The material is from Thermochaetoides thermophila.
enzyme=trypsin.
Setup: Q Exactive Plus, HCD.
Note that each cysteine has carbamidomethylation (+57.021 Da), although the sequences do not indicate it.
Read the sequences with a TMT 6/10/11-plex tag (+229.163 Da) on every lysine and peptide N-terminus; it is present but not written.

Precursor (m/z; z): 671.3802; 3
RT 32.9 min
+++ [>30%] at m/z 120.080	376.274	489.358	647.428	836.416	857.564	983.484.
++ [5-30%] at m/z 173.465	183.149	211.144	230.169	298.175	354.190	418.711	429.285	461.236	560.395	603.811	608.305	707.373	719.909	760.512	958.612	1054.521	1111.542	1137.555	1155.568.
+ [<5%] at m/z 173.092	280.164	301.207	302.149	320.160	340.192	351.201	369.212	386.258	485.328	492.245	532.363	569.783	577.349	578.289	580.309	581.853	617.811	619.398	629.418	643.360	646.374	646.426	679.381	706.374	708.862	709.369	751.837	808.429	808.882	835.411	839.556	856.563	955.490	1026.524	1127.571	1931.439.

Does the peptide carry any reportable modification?
No modifications to list.

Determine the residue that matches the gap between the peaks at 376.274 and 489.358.
That is a gap of 113.084, so it matches leucine or isoleucine (L/I) (residue mass 113.084).

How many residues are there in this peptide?
14 amino acid residues.

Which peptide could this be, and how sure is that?
ACFVEFATPISALK
ID confidence: 0.99

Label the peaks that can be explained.
F immonium 120.08; int. AT 173.09; int. PI-CO 183.15; int. PI 211.14; cleaved tag 230.17; int. PIS-H2O 280.16; int. PIS 298.18; b1 301.21; int. FAT-H2O 302.15; int. FAT 320.16; int. PISA 369.21; y1 376.27; y6^2 429.29; b2 461.24; y2 489.36; y3 560.40; a3 580.31; b3 608.31; y4-H2O 629.42; y4 647.43; a4 679.38; b4 707.37; y5 760.51; b5 836.42; y6-H2O 839.56; y6 857.56; a6 955.49; y7 958.61; b6 983.48; a7 1026.52; b7 1054.52; a8 1127.57; b8-H2O 1137.56; b8 1155.57

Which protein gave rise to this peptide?
Peptide hydrolase (CTHT_0068250, G0SH07, Chaetomium thermophilum), residues 923 to 936.